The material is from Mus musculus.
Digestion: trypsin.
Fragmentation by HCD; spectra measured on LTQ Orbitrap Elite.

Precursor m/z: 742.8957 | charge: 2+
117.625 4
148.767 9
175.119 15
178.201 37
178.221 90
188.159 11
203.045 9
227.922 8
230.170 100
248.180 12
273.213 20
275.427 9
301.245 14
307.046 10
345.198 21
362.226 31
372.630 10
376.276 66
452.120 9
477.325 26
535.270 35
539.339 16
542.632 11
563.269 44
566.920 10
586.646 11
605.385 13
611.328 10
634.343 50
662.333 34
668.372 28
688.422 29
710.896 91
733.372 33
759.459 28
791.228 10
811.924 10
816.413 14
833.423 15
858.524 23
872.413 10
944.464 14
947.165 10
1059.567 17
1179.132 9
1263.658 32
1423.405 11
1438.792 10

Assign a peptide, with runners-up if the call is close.
- (+229.16)-DW(+31.99)VAM(+15.99)QTK(+229.16) (very likely)

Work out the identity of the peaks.
y1 (376.276), y2 (477.325), y3 (605.385), b1 (345.198), b2 (563.269), b3 (662.333), b4 (733.372), y4-CH4SO (688.422), y5-CH4SO (759.459), y6-CH4SO (858.524), b5-CH4SO (816.413), b6-CH4SO (944.464), a2 (535.270), a3 (634.343), prec-CH4SO++ (710.896), cleaved tag (230.170)

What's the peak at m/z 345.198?
The peak at m/z 345.198 belongs to b1, i.e. the first residue (D), charge 1+.

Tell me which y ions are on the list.
y1, y2 and y3.